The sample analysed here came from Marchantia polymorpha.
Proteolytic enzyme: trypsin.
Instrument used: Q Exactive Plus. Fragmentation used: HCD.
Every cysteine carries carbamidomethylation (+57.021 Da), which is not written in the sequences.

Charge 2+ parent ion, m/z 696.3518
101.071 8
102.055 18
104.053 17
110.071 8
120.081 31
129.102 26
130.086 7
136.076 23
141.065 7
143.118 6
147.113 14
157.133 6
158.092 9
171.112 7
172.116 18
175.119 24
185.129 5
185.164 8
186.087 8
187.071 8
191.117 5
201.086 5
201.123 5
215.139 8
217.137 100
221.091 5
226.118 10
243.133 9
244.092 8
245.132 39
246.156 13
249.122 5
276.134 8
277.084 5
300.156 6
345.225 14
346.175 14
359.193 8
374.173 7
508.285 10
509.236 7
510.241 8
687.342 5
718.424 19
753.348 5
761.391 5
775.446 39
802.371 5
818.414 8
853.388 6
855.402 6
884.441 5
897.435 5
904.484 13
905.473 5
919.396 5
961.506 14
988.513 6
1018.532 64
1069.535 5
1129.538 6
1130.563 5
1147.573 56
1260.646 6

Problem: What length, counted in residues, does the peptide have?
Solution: Residues: 13.

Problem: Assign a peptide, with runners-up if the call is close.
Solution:
- MLEGGEGPLYVAR, secure

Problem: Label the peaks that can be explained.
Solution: 102.055 Imm-E; 104.053 Imm-M; 136.076 Imm-Y; 143.118 VA-CO internal; 158.092 y1-NH3; 171.112 VA internal; 175.119 y1; 187.071 EG internal; 215.139 LE-CO internal; 217.137 a2; 243.133 LE internal; 244.092 EGG internal; 245.132 b2; 246.156 y2; 300.156 LEG internal; 345.225 y3; 346.175 a3; 374.173 b3; 508.285 y4; 687.342 parent-H2O++; 718.424 y6; 775.446 y7; 904.484 y8; 961.506 y9; 1018.532 y10; 1130.563 y11-NH3; 1147.573 y11; 1260.646 y12